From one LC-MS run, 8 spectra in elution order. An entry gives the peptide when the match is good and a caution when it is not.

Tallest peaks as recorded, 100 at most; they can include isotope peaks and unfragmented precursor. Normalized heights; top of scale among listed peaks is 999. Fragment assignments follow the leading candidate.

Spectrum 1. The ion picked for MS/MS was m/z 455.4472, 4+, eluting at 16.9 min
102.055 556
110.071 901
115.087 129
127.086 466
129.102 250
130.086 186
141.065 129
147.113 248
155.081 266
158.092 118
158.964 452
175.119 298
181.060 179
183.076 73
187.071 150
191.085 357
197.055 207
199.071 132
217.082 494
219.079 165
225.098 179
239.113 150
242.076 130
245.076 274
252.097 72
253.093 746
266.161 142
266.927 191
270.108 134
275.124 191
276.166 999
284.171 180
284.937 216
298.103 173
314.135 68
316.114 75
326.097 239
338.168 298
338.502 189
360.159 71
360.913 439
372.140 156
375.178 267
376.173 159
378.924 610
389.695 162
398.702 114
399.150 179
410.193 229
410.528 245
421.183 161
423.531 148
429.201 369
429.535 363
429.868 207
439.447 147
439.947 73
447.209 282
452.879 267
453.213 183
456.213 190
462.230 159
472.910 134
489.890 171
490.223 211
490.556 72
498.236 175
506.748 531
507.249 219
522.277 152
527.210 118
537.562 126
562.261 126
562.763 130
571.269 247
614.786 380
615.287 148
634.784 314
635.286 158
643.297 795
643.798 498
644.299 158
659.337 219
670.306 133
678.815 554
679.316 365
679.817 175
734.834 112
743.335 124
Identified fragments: 175.119 [y(1) +R], 276.166 [y(2) +T], 462.230 [y(4) +GE], 506.748 [y(8)++], 338.168 [y(8)+++], 571.269 [y(9)++ +E], 614.786 [y(10)++ +S], 410.193 [y(10)+++], 643.297 [y(11)++ +G], 429.201 [y(11)+++], 678.815 [y(12)++ +A], 452.879 [y(12)+++], 743.335 [y(13)++ +E], 219.079 [b(2) +M[Oxidation]A], 158.092 [y(1)-NH3], 498.236 [y(8)-NH3++], 562.261 [y(9)-H2O++], 634.784 [y(11)-NH3++], 670.306 [y(12)-NH3++], 155.081 [b(2)-CH4SO], 270.108 [b(3)-CH4SO], 399.150 [b(4)-CH4SO], 527.210 [b(6)-CH4SO], 191.085 [a(2)], 439.447 [p-CH4SO++++], 187.071 [int. AD], 199.071 [int. SE-H2O], 217.082 [int. SE], 245.076 [int. DE], 298.103 [int. ADE-H2O], 316.114 [int. ADE], 102.055 [immonium E], 110.071 [immonium H], 338.502 [y(8)+++ isotope], 410.528 [y(10)+++ isotope], 429.535 [y(11)+++ isotope], 429.868 [y(11)+++ 2nd isotope], 453.213 [y(12)+++ isotope], 507.249 [y(8)++ isotope], 562.763 [y(9)-H2O++ isotope], 615.287 [y(10)++ isotope], 635.286 [y(11)-NH3++ isotope], 643.798 [y(11)++ isotope], 644.299 [y(11)++ 2nd isotope], 679.316 [y(12)++ isotope], 679.817 [y(12)++ 2nd isotope]
Sequence: M[Oxidation]ADEAGSEAH[Carbamidomethyl]REGETR
Assignment confidence: 55%
Also possible: M[Oxidation]ADEAGSEAHRE[Carbamidomethyl]GETR 15%
The fragments leave the site open.

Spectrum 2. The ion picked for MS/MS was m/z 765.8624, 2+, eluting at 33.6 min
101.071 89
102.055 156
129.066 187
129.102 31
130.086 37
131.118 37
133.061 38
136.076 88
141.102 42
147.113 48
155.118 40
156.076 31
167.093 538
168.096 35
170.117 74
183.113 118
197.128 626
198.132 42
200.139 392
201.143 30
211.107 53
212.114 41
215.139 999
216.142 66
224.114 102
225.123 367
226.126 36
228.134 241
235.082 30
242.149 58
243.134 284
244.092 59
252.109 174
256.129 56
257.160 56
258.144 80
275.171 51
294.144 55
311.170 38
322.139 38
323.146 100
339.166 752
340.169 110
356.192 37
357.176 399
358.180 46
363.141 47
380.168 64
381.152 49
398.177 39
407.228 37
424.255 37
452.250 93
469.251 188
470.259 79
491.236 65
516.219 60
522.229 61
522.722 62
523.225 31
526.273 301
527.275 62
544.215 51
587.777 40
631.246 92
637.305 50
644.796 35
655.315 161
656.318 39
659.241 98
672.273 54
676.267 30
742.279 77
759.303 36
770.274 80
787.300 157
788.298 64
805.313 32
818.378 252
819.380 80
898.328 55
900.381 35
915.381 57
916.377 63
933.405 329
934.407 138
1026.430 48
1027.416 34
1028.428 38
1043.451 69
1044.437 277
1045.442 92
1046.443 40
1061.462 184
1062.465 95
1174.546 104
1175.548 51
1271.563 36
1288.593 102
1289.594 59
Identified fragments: 147.113 [y(1) +K], 275.171 [y(2) +Q], 469.251 [y(3) +H[Carbamidomethyl]], 526.273 [y(4) +G], 655.315 [y(5) +E], 818.378 [y(6) +Y], 933.405 [y(7) +D], 1061.462 [y(8) +Q], 1174.546 [y(9) +L], 587.777 [y(9)++], 1288.593 [y(10) +N], 644.796 [y(10)++], 243.134 [b(2) +EI], 357.176 [b(3) +N], 129.102 [y(1)-H2O], 130.086 [y(1)-NH3], 257.160 [y(2)-H2O], 258.144 [y(2)-NH3], 637.305 [y(5)-H2O], 916.377 [y(7)-NH3], 1043.451 [y(8)-H2O], 1044.437 [y(8)-NH3], 522.229 [y(8)-H2O++], 522.722 [y(8)-NH3++], 1271.563 [y(10)-NH3], 225.123 [b(2)-H2O], 339.166 [b(3)-H2O], 452.250 [b(4)-H2O], 102.055 [a(1)], 215.139 [a(2)], 200.139 [int. IN-CO], 224.114 [int. GH[Carbamidomethyl]-CO], 228.134 [int. IN], 242.149 [int. LQ], 244.092 [int. QD], 252.109 [int. GH[Carbamidomethyl]], 323.146 [int. H[Carbamidomethyl]Q], 356.192 [int. NLQ], 363.141 [int. EGH[Carbamidomethyl]-H2O], 380.168 [int. GH[Carbamidomethyl]Q], 381.152 [int. EGH[Carbamidomethyl]], 544.215 [int. YEGH[Carbamidomethyl]], 101.071 [immonium Q], 136.076 [immonium Y], 201.143 [int. IN-CO isotope], 216.142 [a(2) isotope], 226.126 [b(2)-H2O isotope], 340.169 [b(3)-H2O isotope], 358.180 [b(3) isotope], 470.259 [y(3) isotope], 523.225 [y(8)-NH3++ isotope], 527.275 [y(4) isotope], 656.318 [y(5) isotope], 819.380 [y(6) isotope], 934.407 [y(7) isotope], 1045.442 [y(8)-NH3 isotope], 1046.443 [y(8)-NH3 2nd isotope], 1062.465 [y(8) isotope], 1175.548 [y(9) isotope], 1289.594 [y(10) isotope]
Sequence: EINLQDYEGH[Carbamidomethyl]QK
Assignment confidence: 75%

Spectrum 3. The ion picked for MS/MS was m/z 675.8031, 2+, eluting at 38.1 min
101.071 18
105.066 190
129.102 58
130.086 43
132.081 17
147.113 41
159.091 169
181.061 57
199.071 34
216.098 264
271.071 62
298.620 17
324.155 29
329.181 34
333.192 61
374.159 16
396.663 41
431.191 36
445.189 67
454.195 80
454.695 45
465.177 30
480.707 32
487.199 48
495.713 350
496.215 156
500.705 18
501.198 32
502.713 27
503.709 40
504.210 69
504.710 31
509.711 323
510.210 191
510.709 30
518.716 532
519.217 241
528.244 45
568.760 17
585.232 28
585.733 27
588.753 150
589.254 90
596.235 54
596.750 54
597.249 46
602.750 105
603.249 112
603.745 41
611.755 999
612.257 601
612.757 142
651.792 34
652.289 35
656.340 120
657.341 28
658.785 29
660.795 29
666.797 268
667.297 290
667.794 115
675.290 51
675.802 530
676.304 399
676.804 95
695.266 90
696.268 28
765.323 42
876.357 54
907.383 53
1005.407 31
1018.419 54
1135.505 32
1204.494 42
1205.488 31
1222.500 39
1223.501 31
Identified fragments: 147.113 [y(1) +K], 333.192 [y(2) +W], 656.340 [y(5) +PPE], 1135.505 [y(9)], 216.098 [b(2) +SQ], 329.181 [b(3) +L], 695.266 [b(6) +QE[Cation:Ca]A], 1018.419 [b(9) +PPE], 1204.494 [b(10) +W], 129.102 [y(1)-H2O], 130.086 [y(1)-NH3], 876.357 [y(7)-H2O], 1005.407 [y(8)-NH3], 502.713 [y(8)-H2O++], 199.071 [b(2)-NH3], 666.797 [p-H2O++], 675.802 [p++], 324.155 [int. PPE], 101.071 [immonium Q], 159.091 [immonium W], 657.341 [y(5) isotope], 667.297 [p-H2O++ isotope], 667.794 [p-H2O++ 2nd isotope], 676.304 [p++ isotope], 676.804 [p++ 2nd isotope], 696.268 [b(6) isotope], 1205.488 [b(10) isotope]
Sequence: SQLQEAPPEWK with a calcium ion in place of two protons (+37.947 Da); the site is not settled
Assignment confidence: 90%
Protein match: Fibrinogen alpha chain (Fga, E9PV24)

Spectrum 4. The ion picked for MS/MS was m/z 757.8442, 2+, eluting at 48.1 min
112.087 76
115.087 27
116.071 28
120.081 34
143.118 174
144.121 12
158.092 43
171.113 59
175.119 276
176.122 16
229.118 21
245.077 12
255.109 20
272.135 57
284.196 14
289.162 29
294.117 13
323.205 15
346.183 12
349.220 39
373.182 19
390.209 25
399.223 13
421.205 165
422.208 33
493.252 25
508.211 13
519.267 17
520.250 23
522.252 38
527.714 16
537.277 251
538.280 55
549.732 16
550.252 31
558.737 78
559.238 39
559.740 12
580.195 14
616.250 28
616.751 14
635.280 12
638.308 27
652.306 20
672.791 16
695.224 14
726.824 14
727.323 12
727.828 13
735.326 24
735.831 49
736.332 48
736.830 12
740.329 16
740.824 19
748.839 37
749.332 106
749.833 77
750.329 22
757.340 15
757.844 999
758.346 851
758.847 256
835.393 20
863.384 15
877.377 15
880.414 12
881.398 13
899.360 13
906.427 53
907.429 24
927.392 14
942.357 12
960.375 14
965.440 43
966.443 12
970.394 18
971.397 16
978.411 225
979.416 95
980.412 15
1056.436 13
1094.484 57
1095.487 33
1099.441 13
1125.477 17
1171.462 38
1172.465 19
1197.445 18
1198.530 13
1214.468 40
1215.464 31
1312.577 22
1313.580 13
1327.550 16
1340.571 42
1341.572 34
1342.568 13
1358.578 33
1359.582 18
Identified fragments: 175.119 [y(1) +R], 289.162 [y(2) +N], 390.209 [y(3) +T], 537.277 [y(4) +F], 652.306 [y(5) +D], 965.440 [y(8) +ANQ], 1094.484 [y(9) +E], 616.250 [y(10)++ +D[Cation:Na]], 672.791 [y(11)++ +I], 171.113 [b(2) +GL], 284.196 [b(3) +I], 421.205 [b(4) +D[Cation:Na]], 550.252 [b(5) +E], 735.326 [b(7) +AN], 863.384 [b(8) +Q], 978.411 [b(9) +D], 1125.477 [b(10) +F], 1340.571 [b(12) +TN], 158.092 [y(1)-NH3], 272.135 [y(2)-NH3], 373.182 [y(3)-NH3], 519.267 [y(4)-H2O], 520.250 [y(4)-NH3], 635.280 [y(5)-NH3], 877.377 [y(7)-NH3], 1214.468 [y(10)-NH3], 1327.550 [y(11)-NH3], 143.118 [a(2)], 522.252 [a(5)], 835.393 [a(8)], 1312.577 [a(12)], 748.839 [p-H2O++], 749.332 [p-NH3++], 757.844 [p++], 112.087 [immonium R-NH3], 120.081 [immonium F], 144.121 [a(2) isotope], 176.122 [y(1) isotope], 422.208 [b(4) isotope], 538.280 [y(4) isotope], 616.751 [y(10)++ isotope], 749.833 [p-NH3++ isotope], 750.329 [p-NH3++ 2nd isotope], 758.346 [p++ isotope], 758.847 [p++ 2nd isotope], 966.443 [y(8) isotope], 979.416 [b(9) isotope], 980.412 [b(9) 2nd isotope], 1095.487 [y(9) isotope], 1215.464 [y(10)-NH3 isotope], 1313.580 [a(12) isotope], 1341.572 [b(12) isotope], 1342.568 [b(12) 2nd isotope]
Sequence: GLIDEANQDFTNR, carrying a sodium ion in place of a proton (+21.982 Da) at an undetermined site
Assignment confidence: 90%
Protein match: Fibrinogen alpha chain (Fga, E9PV24)

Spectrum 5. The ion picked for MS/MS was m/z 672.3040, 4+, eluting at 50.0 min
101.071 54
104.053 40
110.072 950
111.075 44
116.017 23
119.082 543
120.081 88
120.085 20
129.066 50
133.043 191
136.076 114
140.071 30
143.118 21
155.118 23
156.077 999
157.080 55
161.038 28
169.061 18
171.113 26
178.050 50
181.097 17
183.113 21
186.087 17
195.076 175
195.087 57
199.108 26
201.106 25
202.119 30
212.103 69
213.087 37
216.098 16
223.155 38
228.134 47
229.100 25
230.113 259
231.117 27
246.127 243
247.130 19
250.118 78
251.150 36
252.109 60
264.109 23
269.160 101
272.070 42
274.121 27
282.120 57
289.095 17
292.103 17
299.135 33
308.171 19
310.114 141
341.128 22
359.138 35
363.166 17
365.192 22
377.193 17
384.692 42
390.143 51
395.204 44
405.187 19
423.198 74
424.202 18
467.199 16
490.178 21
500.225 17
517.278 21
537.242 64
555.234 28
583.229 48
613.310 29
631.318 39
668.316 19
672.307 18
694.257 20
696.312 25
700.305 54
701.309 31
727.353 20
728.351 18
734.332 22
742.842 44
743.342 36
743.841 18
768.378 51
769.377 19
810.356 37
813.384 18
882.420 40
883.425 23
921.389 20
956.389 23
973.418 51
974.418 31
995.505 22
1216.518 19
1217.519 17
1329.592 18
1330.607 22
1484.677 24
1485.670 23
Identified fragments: 156.077 [y(1) +H], 269.160 [y(2) +I], 517.278 [y(4) +TF], 631.318 [y(5) +N], 768.378 [y(6) +H], 384.692 [y(6)++], 882.420 [y(7) +N], 995.505 [y(8) +L], 1484.677 [y(12)], 742.842 [y(12)++], 230.113 [b(2) +TQ], 390.143 [b(3) +C[Carbamidomethyl]], 251.150 [y(2)-H2O], 613.310 [y(5)-H2O], 734.332 [y(12)-NH3++], 212.103 [b(2)-H2O], 213.087 [b(2)-NH3], 202.119 [a(2)], 672.307 [p++++], 171.113 [int. PT-CO], 181.097 [int. PT-H2O], 195.087 [int. GH], 199.108 [int. PT], 216.098 [int. NT], 228.134 [int. IN], 246.127 [int. C[Carbamidomethyl]I-CO], 252.109 [int. NH], 274.121 [int. C[Carbamidomethyl]I], 289.095 [int. QC[Carbamidomethyl]], 308.171 [int. GHI], 310.114 [int. N[Deamidated]GH], 341.128 [int. PTC[Carbamidomethyl]-H2O], 359.138 [int. PTC[Carbamidomethyl]], 363.166 [int. NTF], 365.192 [int. HIN], 423.198 [int. IN[Deamidated]GH], 467.199 [int. NHNT], 490.178 [int. PTC[Carbamidomethyl]M], 500.225 [int. HNTF], 101.071 [immonium Q], 104.053 [immonium M], 110.072 [immonium H], 120.081 [immonium F], 133.043 [immonium C(cam)], 136.076 [immonium Y], 111.075 [immonium H isotope], 157.080 [y(1) isotope], 231.117 [b(2) isotope], 247.130 [int. C[Carbamidomethyl]I-CO isotope], 424.202 [int. IN[Deamidated]GH isotope], 743.342 [y(12)++ isotope], 743.841 [y(12)++ 2nd isotope], 769.377 [y(6) isotope], 883.425 [y(7) isotope], 1485.670 [y(12) isotope]
Sequence: TQC[Carbamidomethyl]IN[Deamidated]GHINYPTC[Carbamidomethyl]MLNHNTFIH
Assignment confidence: 70%
Also possible: TQC[Carbamidomethyl]INGHIN[Deamidated]YPTC[Carbamidomethyl]MLNHNTFIH 20%
Protein match: Complement factor H-related 1 (Cfhr1, Q61406)

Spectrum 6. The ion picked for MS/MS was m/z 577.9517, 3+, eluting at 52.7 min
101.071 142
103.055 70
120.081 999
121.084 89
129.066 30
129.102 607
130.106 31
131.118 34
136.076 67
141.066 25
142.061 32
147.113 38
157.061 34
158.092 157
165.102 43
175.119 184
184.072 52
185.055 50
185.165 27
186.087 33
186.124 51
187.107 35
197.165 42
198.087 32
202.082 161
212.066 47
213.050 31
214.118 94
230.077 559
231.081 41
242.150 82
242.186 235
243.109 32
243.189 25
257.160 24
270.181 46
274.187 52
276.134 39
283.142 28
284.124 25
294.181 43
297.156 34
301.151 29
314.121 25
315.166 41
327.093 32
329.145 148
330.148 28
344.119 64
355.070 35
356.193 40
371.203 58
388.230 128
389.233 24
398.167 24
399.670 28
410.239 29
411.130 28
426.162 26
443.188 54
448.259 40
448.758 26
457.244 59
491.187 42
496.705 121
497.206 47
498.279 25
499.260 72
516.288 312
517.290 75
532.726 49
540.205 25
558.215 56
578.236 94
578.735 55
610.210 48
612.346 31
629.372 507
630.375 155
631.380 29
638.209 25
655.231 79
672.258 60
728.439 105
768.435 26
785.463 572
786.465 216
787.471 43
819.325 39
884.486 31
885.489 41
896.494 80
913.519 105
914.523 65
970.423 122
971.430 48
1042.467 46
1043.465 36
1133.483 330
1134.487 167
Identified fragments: 175.119 [y(1) +R], 274.187 [y(2) +V], 388.230 [y(3) +N], 516.288 [y(4) +Q], 629.372 [y(5) +L], 728.439 [y(6) +V], 785.463 [y(7) +G], 913.519 [y(8) +Q], 230.077 [b(2) +[Carbamidomethyl]-GD], 329.145 [b(3) +V], 443.188 [b(4) +N], 558.215 [b(5) +D], 672.258 [b(6) +N], 819.325 [b(7) +F], 158.092 [y(1)-NH3], 257.160 [y(2)-NH3], 371.203 [y(3)-NH3], 498.279 [y(4)-H2O], 499.260 [y(4)-NH3], 612.346 [y(5)-NH3], 768.435 [y(7)-NH3], 896.494 [y(8)-NH3], 212.066 [b(2)-H2O], 426.162 [b(4)-NH3], 540.205 [b(5)-H2O], 655.231 [b(6)-NH3], 202.082 [a(2)], 301.151 [a(3)], 186.087 [int. QG], 186.124 [int. VN-CO], 214.118 [int. VN], 242.150 [int. LQ], 243.109 [int. QN], 270.181 [int. GVL], 276.134 [int. FQ], 344.119 [int. NDN], 356.193 [int. LQN], 491.187 [int. NDNF], 101.071 [immonium Q], 120.081 [immonium F], 121.084 [immonium F isotope], 231.081 [b(2) isotope], 330.148 [b(3) isotope], 389.233 [y(3) isotope], 517.290 [y(4) isotope], 630.375 [y(5) isotope], 631.380 [y(5) 2nd isotope], 786.465 [y(7) isotope], 787.471 [y(7) 2nd isotope], 914.523 [y(8) isotope]
Sequence: [Carbamidomethyl]-GDVNDNFQGVLQNVR
Assignment confidence: 70%

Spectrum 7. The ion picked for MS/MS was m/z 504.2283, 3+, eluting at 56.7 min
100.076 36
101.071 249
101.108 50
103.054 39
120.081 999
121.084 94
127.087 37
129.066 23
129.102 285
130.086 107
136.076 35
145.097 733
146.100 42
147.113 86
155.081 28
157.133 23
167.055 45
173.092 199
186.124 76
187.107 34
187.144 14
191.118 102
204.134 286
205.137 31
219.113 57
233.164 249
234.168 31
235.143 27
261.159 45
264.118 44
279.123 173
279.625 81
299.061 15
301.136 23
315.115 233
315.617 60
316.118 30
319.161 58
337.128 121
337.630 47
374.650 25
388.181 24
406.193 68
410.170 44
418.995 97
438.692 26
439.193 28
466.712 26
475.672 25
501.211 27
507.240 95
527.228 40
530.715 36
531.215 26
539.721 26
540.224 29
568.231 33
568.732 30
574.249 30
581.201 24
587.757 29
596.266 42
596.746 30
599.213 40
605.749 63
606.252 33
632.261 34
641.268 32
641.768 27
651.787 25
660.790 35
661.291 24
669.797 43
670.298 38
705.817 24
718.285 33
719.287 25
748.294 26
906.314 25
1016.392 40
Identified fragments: 147.113 [y(1) +K], 204.134 [y(2) +G], 319.161 [y(3) +D], 406.193 [y(4) +S], 507.240 [y(5) +T], 539.721 [y(10)++], 596.266 [y(11)++ +I], 669.797 [y(12)++ +F], 173.092 [b(2) +TA], 129.102 [y(1)-H2O], 130.086 [y(1)-NH3], 186.124 [y(2)-H2O], 187.107 [y(2)-NH3], 388.181 [y(4)-H2O], 530.715 [y(10)-H2O++], 660.790 [y(12)-H2O++], 155.081 [b(2)-H2O], 145.097 [a(2)], 191.118 [int. AF-CO], 219.113 [int. AF], 233.164 [int. FI-CO], 261.159 [int. FI], 101.108 [immonium K], 120.081 [immonium F], 121.084 [immonium F isotope], 146.100 [a(2) isotope], 205.137 [y(2) isotope], 234.168 [int. FI-CO isotope], 531.215 [y(10)-H2O++ isotope], 540.224 [y(10)++ isotope], 661.291 [y(12)-H2O++ isotope], 670.298 [y(12)++ isotope]
Sequence: TAFISDFAITSDGK + a calcium ion in place of two protons (+37.947 Da) (site open)
Assignment confidence: 90%
Protein match: Inter-alpha-trypsin inhibitor heavy chain H1 (Itih1, Q61702)

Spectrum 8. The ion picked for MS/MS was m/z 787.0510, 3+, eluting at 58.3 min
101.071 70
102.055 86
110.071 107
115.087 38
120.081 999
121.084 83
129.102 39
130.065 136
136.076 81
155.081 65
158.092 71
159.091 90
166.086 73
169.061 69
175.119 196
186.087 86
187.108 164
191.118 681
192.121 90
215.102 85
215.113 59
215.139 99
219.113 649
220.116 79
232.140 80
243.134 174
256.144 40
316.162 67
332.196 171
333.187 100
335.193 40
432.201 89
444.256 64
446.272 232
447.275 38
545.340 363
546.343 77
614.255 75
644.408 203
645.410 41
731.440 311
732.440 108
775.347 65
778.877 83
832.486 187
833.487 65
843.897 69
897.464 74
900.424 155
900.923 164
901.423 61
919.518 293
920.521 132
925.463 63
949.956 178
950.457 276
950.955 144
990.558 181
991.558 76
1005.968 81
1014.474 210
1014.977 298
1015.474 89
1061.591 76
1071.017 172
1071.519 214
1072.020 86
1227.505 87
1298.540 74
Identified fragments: 175.119 [y(1) +R], 232.140 [y(2) +G], 333.187 [y(3) +T], 446.272 [y(4) +I], 545.340 [y(5) +V], 644.408 [y(6) +V], 731.440 [y(7) +S], 832.486 [y(8) +T], 919.518 [y(9) +S], 990.558 [y(10) +A], 1061.591 [y(11) +A], 778.877 [y(16)++], 900.424 [y(18)++ +NE], 949.956 [y(19)++ +V], 1014.474 [y(20)++ +E], 1071.017 [y(21)++ +L], 219.113 [b(2) +AF], 332.196 [b(3) +L], 1227.505 [b(11)], 1298.540 [b(12) +A], 158.092 [y(1)-NH3], 215.113 [y(2)-NH3], 316.162 [y(3)-NH3], 1005.968 [y(20)-NH3++], 191.118 [a(2)], 187.108 [int. SV], 215.139 [int. IT], 243.134 [int. LE], 102.055 [immonium E], 120.081 [immonium F], 121.084 [immonium F isotope], 192.121 [a(2) isotope], 220.116 [b(2) isotope], 447.275 [y(4) isotope], 546.343 [y(5) isotope], 645.410 [y(6) isotope], 732.440 [y(7) isotope], 833.487 [y(8) isotope], 900.923 [y(18)++ isotope], 901.423 [y(18)++ 2nd isotope], 920.521 [y(9) isotope], 950.457 [y(19)++ isotope], 950.955 [y(19)++ 2nd isotope], 991.558 [y(10) isotope], 1014.977 [y(20)++ isotope], 1015.474 [y(20)++ 2nd isotope], 1071.519 [y(21)++ isotope], 1072.020 [y(21)++ 2nd isotope]
Sequence: AFLEVNEEGSEAAASTSVVITGR with a sodium ion in place of a proton (+21.982 Da) (unlocalised)
Assignment confidence: 90%
Protein match: Antithrombin-III (Serpinc1, P32261)

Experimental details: Source organism: Mus musculus. The study used heparin affinity proteomics to identify heparin-binding proteins in pancreas and plasma of normal mice and mice with caerulein-induced acute pancreatitis. This dataset covers the heparin-bound fraction of plasma from normal mice and mice with acute pancreatitis. Recorded for this sample: strain: CD1; material: plasma; extract: heparin-bound fraction; health: normal pancreas. For digestion, trypsin was used. What were the spectra measured on? Q Exactive.